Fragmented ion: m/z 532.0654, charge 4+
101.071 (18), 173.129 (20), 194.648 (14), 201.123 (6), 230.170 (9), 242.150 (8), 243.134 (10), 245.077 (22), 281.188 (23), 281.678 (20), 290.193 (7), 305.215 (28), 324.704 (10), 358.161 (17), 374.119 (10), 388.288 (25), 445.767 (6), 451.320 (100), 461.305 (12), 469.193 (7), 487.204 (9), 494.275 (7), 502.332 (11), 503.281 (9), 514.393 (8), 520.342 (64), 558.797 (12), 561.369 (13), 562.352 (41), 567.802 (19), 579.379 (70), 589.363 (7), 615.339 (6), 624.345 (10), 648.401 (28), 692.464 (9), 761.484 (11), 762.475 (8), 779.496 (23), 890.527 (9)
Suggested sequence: SK[TMTpro]QLEDELVSLQK[TMTpro]
Probability: 99%
Chemical formula: C81[13C]14H163N19[15N]4O30
Mass error: +1.8 ppm
Share of listed intensity explained: 86%
Source protein: Tropomyosin alpha-1 chain (Tpm1, P58771)
Fragment assignments: y1 at 451.320, y2 at 579.379, b2 at 520.342, y2-NH3 at 562.352, b3 at 648.401, cleaved tag at 305.215, y4 at 779.496, internal-ED at 245.077, y2-NH3²⁺ at 281.678, internal-SL-CO at 173.129, b7²⁺ at 567.802, imm. Q at 101.071, internal-LED at 358.161, y2-H2O at 561.369, b7-H2O²⁺ at 558.797, b2-H2O at 502.332, b4 at 761.484, b3²⁺ at 324.704, internal-EDE at 374.119, b8²⁺ at 624.345, internal-LE at 243.134, b6²⁺ at 503.281, y3 at 692.464, b5 at 890.527, internal-LEDE at 487.204, internal-QL at 242.150, y4-NH3 at 762.475, b6-H2O²⁺ at 494.275, y2²⁺ at 290.193, internal-SL at 201.123, b5²⁺ at 445.767, b8-H2O²⁺ at 615.339

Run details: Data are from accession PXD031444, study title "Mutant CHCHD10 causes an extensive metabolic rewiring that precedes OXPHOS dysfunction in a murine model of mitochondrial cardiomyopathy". Material from Mus musculus was analysed. Sample conditions: material: heart. The proteins had been digested by trypsin. Mass spectrometer: Orbitrap Fusion Lumos. Fragmentation method: HCD.